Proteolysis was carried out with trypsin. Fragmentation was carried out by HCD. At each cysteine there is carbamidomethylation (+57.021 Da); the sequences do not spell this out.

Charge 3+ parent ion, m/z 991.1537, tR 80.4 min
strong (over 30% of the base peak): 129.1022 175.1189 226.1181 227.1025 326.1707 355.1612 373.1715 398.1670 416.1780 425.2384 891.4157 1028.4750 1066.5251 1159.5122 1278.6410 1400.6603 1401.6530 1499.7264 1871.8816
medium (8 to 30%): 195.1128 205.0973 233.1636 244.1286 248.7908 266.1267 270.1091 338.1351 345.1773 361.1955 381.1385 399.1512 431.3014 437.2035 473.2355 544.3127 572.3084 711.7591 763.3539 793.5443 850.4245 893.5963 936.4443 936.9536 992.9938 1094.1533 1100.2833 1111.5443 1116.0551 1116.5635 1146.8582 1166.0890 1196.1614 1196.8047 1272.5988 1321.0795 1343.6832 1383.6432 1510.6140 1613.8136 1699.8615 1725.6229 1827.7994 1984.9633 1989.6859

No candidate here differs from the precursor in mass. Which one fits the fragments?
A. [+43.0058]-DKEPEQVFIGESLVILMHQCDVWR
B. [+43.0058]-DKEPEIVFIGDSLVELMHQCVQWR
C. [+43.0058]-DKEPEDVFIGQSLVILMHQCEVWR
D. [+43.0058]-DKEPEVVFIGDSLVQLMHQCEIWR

[+43.0058]-DKEPEVVFIGDSLVQLMHQCEIWR, candidate D. Count the b and y ions that match: 4 for A, 4 for B, 4 for C and 19 for D.

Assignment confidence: secure, 98%
Assigned peaks: 175.1189 [y1], 227.1025 [internal-EP], 266.1267 [internal-HQ], 270.1091 [b2-NH3], 326.1707 [internal-PEV], 361.1955 [y2], 373.1715 [y5-H2O++], 398.1670 [b3-H2O], 399.1512 [b3-NH3], 416.1780 [b3], 425.2384 [internal-PEVV], 437.2035 [y6-H2O++], 572.3084 [internal-PEVVF], 763.3539 [y5], 850.4245 [b15++], 891.4157 [y6], 936.4443 [y15++], 936.9536 [y15++ isotope], 992.9938 [y16++], 1028.4750 [y7], 1066.5251 [y17++], 1116.0551 [y18++], 1116.5635 [y18++ isotope], 1159.5122 [y8], 1272.5988 [b11], 1278.6410 [y21++], 1383.6432 [y10-NH3], 1400.6603 [y10], 1401.6530 [y10 isotope], 1499.7264 [y11], 1699.8615 [b15], 1871.8816 [y15], 1984.9633 [y16]